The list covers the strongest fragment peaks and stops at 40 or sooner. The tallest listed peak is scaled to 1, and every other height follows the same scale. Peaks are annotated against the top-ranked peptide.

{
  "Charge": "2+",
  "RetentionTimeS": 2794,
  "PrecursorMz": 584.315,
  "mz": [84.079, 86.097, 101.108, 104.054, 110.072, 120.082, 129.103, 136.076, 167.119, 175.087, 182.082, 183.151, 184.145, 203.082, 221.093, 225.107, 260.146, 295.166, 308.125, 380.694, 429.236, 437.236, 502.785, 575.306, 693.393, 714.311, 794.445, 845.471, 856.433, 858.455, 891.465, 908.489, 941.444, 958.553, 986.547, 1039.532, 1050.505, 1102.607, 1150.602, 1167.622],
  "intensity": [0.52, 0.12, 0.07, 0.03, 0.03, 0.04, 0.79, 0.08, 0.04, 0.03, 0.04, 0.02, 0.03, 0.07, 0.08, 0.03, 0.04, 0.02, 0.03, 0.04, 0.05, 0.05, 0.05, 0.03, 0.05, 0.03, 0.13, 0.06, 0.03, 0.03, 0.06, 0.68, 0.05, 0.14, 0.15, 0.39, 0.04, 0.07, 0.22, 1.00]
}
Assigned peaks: y1 182.08, y2 295.17, y5 693.39, y6 794.45, y7 908.49, y8 1039.53, b2 260.15, b6++ 380.69, b7++ 437.24, b8 986.55, y7-NH3 891.47, b7-NH3 856.43, a1 101.11, a8 958.55, p-H2O++ 575.31, p 1167.62, L/I immonium 86.10, M immonium 104.05, Y immonium 136.08
Likeliest peptide: KMNTERILY
Probability: 0.99
PTMs: none | Monoisotopic mass: 1166.6118 Da | Intensity explained: 58% | Cleavages seen: 7 of 8 | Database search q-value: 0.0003 | Protein match: Abnormal spindle-like microcephaly-associated protein (ASPM, Q8IZT6) | Position in protein: 3411-3419 | Residues the ladder does not order: E5-R6

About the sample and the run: The sample analysed here came from Homo sapiens. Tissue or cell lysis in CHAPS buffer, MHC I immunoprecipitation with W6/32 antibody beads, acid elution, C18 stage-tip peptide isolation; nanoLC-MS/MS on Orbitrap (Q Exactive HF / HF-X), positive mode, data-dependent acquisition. Conditions of this sample: extract: MHC class I immunoprecipitated peptides. Note that the peptides were measured with no protease digestion.